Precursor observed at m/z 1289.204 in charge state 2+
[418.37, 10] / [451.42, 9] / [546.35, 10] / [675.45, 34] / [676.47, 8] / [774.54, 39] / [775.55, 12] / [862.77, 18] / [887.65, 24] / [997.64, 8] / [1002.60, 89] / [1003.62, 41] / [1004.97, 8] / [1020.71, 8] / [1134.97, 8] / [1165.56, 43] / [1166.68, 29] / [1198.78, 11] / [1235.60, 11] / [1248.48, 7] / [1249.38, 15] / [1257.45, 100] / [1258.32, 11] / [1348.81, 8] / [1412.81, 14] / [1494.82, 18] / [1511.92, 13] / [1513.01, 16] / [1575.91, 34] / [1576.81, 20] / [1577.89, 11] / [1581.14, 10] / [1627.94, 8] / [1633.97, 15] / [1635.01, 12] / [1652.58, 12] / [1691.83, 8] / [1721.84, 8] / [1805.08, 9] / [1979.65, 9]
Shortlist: {"(itraq8)-LQEVLDYLTNSASLQM(ox)K(itraq8)": "99%"}
Matched intensity: 60% | Source protein: NEDD8-activating enzyme E1 catalytic subunit (Uba3, Q99MI7) | Order not fixed by the main ion series: L8-T9, N10-S11, A12-M16
Matched peaks:
[418.37, 10] [b1] / [451.42, 9] [y1] / [546.35, 10] [b2] / [675.45, 34] [b3] / [676.47, 8] [b3 iso1] / [774.54, 39] [b4] / [775.55, 12] [b4 iso1] / [862.77, 18] [?] / [887.65, 24] [b5] / [997.64, 8] [y6] / [1002.60, 89] [b6] / [1003.62, 41] [b6 iso1] / [1004.97, 8] [?] / [1020.71, 8] [?] / [1134.97, 8] [?] / [1165.56, 43] [b7] / [1166.68, 29] [b7 iso1] / [1198.78, 11] [y8] / [1235.60, 11] [?] / [1248.48, 7] [?] / [1249.38, 15] [?] / [1257.45, 100] [?] / [1258.32, 11] [?] / [1348.81, 8] [?] / [1412.81, 14] [y10] / [1494.82, 18] [?] / [1511.92, 13] [?] / [1513.01, 16] [?] / [1575.91, 34] [y11] / [1576.81, 20] [y11 iso1] / [1577.89, 11] [?] / [1581.14, 10] [?] / [1627.94, 8] [?] / [1633.97, 15] [b12-H2O] / [1635.01, 12] [b12-H2O iso1] / [1652.58, 12] [?] / [1691.83, 8] [?] / [1721.84, 8] [b13-NH3] / [1805.08, 9] [?] / [1979.65, 9] [?]

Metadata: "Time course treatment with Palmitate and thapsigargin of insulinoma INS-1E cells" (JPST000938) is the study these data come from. Species sampled: Rattus rattus. The sample: material: INS-1E insulinoma cells; strain: INS-1E. Protease for the digest: trypsin. How were the spectra acquired? On LTQ Orbitrap Velos, using CID. MS2 resolution: low (0.5 m/z tolerance).